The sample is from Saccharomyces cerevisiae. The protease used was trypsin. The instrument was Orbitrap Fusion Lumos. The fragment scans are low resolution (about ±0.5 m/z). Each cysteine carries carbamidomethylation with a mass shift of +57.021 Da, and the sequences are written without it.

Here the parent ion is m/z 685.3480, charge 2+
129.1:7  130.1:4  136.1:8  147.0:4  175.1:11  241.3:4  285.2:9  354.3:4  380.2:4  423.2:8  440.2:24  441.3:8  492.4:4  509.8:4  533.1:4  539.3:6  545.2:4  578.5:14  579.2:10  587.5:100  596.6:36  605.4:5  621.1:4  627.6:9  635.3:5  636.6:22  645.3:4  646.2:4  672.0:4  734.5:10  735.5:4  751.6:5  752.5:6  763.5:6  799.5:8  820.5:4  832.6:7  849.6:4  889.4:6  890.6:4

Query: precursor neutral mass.
Neutral mass = 2 × (m/z − 1.00728) = 1368.681 Da.

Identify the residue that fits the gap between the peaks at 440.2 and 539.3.
That is a gap of 99.1, so it matches valine (V) (residue mass 99.1).

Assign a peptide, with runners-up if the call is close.
RKS(+79.97)S(+79.97)LVVPPAR [0.99]

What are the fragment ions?
175.1 -> y1 | 440.2 -> y4 | 539.3 -> y5 | 751.6 -> y7 | 285.2 -> b2 | 423.2 -> y4-NH3 | 734.5 -> y7-NH3 | 820.5 -> y8-H3PO4 | 354.3 -> b3-H3PO4 | 832.6 -> b7-H3PO4 | 129.1 -> a1 | 636.6 -> precursor-H3PO4 2+ | 441.3 -> y4 13C | 735.5 -> y7-NH3 13C